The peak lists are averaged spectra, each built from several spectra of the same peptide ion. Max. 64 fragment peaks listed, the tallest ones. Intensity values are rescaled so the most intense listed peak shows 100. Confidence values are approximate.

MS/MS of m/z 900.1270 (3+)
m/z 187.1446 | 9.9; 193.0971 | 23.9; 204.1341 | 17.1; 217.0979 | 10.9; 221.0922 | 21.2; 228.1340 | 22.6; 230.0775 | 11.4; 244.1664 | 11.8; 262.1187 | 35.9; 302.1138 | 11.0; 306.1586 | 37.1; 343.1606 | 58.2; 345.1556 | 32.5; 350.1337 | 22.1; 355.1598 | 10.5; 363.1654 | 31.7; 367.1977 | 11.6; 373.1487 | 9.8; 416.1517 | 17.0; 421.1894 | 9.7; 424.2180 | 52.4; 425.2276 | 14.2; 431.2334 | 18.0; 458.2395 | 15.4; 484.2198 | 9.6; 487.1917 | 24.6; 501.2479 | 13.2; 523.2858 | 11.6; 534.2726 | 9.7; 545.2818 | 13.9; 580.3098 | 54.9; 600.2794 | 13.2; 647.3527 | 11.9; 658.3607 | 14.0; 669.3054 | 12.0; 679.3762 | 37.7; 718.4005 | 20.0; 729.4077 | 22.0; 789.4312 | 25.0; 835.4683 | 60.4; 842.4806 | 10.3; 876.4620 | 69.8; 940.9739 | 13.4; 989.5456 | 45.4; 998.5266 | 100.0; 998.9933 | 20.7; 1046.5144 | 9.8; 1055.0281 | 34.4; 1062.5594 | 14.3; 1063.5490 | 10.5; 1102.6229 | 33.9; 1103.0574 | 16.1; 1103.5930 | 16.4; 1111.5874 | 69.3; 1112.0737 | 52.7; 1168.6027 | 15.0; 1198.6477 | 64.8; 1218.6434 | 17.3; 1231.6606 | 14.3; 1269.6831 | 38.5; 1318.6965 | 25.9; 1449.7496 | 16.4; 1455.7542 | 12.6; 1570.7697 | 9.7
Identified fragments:
  431.23 y3 +HFK
  545.28 y4 +N
  658.36 y5 +L
  729.41 y6 +A
  842.48 y7 +I
  1062.56 y9 +GY
  998.99 y16^2+
  1112.07 y18^2+ +LI
  1168.60 y19^2+ +I
  262.12 b2 +FN
  363.17 b3 +T
  523.29 y9-NH3^2+
  1231.66 y10-NH3
  1046.51 y17-H2O^2+
  1103.06 y18-H2O^2+
  1103.59 y18-NH3^2+
  345.16 b3-H2O
  458.24 b4-H2O
  1218.64 b10-H2O
  1063.55 y9 iso1
Hits:
- FNTILIDF[Deamidated]DRDVWGYIALNHFK (confidence 0.90)
Modified residues: deamidation on F8; Chemical formula: C129H184N30O34; Calculated monoisotopic mass: 2697.3591 Da; Matched intensity: 25%; Bond coverage: 10 of 21; Organism: Escherichia coli; Order not fixed by the main ion series: F1-N2, D7-W13, G14-Y15, H20-K22

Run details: Species of origin: Escherichia coli. Note that fragmentation was by HCD.